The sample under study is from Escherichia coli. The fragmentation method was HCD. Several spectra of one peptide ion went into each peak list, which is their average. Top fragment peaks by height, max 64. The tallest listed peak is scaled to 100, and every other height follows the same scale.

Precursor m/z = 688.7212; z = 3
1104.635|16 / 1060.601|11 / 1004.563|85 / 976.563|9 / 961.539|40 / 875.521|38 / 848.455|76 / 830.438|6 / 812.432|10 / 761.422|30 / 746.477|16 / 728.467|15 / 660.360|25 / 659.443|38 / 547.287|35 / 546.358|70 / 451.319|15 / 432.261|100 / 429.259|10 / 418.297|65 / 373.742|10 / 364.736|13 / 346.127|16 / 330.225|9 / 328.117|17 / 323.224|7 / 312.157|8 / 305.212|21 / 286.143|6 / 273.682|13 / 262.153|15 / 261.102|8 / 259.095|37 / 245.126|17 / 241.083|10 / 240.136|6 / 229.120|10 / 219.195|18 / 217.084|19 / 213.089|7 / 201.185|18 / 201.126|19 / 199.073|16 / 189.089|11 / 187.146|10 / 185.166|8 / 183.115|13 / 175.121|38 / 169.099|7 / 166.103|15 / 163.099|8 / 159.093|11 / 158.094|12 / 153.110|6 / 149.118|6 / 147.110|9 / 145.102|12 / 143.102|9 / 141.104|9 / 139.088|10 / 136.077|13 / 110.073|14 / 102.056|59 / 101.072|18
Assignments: y4 at 432.26, b6 at 1004.56, y8 at 848.46, b2 at 546.36, b1 at 418.30, imm E at 102.06, y9 at 961.54, y1 at 175.12, b5 at 875.52, b3 at 659.44, internal EE at 259.10, y5 at 547.29, y7 at 761.42, tag ion at 305.21, internal SE at 217.08, internal LS at 201.13, imm Q at 101.07, internal SEE-18 at 328.12, y2-17 at 245.13, b4 at 746.48, internal SE-18 at 199.07, internal SEE at 346.13, y2 at 262.15, b4-18 at 728.47, internal LS-18 at 183.12, y1-17 at 158.09, internal ST at 189.09, y10 at 1060.60, internal EE-18 at 241.08, internal EV at 229.12, a6 at 976.56, internal LDG at 286.14, y8-18 at 830.44
Likeliest peptide: [iTRAQ8plex]-LQLSEEVLSTLDGISR
Conf.: 99%
Modifications: an iTRAQ 8-plex tag on the N-terminus | Molecular formula: C82[13C]7H154N23[15N]O31 | Cleavages seen: 13 of 15 | Stretches of unproven order: T10-L11, G13-I14